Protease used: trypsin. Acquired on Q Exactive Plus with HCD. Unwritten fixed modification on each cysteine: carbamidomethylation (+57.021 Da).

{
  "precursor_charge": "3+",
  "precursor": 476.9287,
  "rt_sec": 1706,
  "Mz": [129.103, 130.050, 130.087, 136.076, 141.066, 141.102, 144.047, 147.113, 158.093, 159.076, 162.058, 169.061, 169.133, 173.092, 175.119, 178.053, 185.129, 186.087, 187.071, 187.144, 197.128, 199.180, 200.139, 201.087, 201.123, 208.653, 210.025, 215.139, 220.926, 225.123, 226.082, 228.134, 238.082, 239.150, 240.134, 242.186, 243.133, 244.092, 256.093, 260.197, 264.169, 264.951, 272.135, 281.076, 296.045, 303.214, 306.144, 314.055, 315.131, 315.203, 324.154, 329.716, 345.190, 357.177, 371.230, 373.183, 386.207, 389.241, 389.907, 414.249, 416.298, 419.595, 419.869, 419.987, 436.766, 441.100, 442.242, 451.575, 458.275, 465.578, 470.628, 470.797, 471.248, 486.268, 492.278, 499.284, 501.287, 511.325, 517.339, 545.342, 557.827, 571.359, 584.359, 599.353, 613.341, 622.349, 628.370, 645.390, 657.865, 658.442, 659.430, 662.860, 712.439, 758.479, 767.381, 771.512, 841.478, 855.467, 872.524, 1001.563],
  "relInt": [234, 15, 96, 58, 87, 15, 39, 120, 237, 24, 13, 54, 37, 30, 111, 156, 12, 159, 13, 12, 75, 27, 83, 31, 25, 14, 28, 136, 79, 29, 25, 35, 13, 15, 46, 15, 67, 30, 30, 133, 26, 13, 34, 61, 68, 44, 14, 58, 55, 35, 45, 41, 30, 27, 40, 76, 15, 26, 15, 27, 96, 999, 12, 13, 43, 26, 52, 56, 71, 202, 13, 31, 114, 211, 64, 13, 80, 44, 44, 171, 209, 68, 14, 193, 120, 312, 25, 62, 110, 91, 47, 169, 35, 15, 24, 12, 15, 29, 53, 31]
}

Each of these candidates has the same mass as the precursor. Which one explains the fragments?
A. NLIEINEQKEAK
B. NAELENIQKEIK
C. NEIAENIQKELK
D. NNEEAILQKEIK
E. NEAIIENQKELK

Answer: B
A count of matched b and y ions gives 3 for A, 15 for B, 13 for C, 7 for D and 11 for E.

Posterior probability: 99%
Peak identities:
y1 +K	147.113
y2 +I	260.197
y3 +E	389.241
y4 +K	517.339
y5 +Q	645.390
y6 +I	758.479
y7 +N	872.524
y7²⁺	436.766
y8 +E	1001.563
y8²⁺	501.287
y9²⁺ +L	557.827
y10²⁺ +E	622.349
y11²⁺ +A	657.865
b2 +NA	186.087
b3 +E	315.131
y1-H2O	129.103
y1-NH3	130.087
y2-H2O	242.186
y3-H2O	371.230
y5-NH3	628.370
y8-H2O²⁺	492.278
y10-H2O²⁺	613.341
b2-NH3	169.061
a2	158.093
p-NH3³⁺	471.248
internal LEN	357.177
internal QKE	386.207
internal IQKE	499.284